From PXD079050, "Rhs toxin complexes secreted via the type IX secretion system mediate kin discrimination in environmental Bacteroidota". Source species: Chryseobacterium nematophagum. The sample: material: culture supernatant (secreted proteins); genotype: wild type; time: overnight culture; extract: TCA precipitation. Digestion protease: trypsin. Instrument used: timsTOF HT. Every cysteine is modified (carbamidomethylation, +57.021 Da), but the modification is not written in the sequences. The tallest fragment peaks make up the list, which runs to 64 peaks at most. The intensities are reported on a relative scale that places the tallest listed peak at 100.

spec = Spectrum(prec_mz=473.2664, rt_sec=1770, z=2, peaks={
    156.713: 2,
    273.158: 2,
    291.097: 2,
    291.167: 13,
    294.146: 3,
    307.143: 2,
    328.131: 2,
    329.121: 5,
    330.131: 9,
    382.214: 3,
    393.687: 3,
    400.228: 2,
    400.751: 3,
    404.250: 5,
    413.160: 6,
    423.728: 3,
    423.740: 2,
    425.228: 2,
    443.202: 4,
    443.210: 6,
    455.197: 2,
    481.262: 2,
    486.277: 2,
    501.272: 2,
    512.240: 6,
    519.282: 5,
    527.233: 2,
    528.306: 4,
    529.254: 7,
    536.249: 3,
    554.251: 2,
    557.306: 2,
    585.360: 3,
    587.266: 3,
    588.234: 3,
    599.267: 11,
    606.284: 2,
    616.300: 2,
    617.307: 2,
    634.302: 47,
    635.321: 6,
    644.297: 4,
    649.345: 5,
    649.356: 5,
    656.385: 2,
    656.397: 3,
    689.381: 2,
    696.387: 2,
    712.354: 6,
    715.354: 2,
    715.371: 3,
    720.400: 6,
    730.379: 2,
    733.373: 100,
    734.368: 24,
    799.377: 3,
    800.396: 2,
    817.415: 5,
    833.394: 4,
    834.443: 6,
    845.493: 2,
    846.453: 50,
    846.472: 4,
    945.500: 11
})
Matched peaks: 291.167 [y3], 404.250 [y4], 519.282 [y5], 634.302 [y6], 733.373 [y7], 846.453 [y8], 423.728 [y8^2], 273.158 [y3-18], 501.272 [y5-18], 616.300 [y6-18], 715.354 [y7-18], 330.131 [VN(+0.98)D internal]
Match: VLVN(+0.98)DISGK, very strong, 99%
Theoretical neutral mass: 944.5179 Da
Error: +0.4 ppm
Bonds covered: 6 of 8
Neutral mass: 944.518 Da
Order not fixed by the main ion series: S7-K9